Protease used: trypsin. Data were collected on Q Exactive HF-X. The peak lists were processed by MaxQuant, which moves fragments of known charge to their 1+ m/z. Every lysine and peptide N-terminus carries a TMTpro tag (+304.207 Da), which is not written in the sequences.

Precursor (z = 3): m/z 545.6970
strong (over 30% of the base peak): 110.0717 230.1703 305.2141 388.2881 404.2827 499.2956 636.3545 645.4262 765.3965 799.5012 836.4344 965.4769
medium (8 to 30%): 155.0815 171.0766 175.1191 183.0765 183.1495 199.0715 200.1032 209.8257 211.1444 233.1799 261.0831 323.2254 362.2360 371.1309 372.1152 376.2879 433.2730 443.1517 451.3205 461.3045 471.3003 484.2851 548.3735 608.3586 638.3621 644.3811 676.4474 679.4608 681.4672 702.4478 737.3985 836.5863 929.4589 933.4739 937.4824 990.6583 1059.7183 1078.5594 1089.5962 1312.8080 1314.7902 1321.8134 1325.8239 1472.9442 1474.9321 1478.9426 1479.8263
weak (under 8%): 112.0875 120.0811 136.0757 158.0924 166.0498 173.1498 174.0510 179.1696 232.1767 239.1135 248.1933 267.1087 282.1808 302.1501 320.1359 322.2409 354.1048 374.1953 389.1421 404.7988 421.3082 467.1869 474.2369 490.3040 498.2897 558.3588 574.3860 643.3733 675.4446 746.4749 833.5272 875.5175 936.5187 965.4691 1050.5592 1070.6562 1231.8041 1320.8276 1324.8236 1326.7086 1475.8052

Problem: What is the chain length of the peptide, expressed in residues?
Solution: Length: 7 residues.

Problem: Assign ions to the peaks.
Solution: whole tag (305.21), a1 (376.29), b1 (404.28), y1 (451.32), y2 (548.37), y3 (645.43), y4 (702.45), y5 (799.50), b2 (836.59), b4 (990.66), y6 (1231.80)

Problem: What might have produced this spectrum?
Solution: VKPGPPK
Estimated confidence: secure

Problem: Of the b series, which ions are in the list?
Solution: b1, b2 and b4.